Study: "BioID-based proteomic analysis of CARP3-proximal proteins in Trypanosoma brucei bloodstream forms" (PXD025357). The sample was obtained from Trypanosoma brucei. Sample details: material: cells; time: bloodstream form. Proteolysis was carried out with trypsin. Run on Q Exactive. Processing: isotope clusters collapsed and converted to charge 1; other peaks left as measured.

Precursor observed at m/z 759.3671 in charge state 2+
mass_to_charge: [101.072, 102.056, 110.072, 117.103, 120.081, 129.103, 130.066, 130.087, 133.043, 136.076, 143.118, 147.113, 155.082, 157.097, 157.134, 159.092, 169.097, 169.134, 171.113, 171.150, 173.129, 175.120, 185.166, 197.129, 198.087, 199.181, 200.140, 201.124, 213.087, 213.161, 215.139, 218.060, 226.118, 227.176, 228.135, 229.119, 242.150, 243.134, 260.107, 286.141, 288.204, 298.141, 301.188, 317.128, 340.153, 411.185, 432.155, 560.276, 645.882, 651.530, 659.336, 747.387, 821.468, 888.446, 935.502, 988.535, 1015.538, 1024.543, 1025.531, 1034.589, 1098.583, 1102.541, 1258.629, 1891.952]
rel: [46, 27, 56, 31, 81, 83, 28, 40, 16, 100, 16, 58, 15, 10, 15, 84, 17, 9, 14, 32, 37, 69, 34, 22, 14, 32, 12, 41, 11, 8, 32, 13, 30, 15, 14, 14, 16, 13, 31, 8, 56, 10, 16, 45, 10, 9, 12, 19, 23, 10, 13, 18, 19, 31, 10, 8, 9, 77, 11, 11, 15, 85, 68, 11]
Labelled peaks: 175.120 is y1 +R, 288.204 is y2 +L, 888.446 is y7, 1102.541 is y9 +DV, 1258.629 is y11 +GV, 260.107 is b2 +VC(cam), 317.128 is b3 +G, 432.155 is internal-C(cam)GVD, 101.072 is imm. Q, 102.056 is imm. E, 133.043 is imm. C(cam)
Proposed peptide: VC(cam)GVDVQS(fo)IEDLR
Match probability: 65%
Alternative assignments: -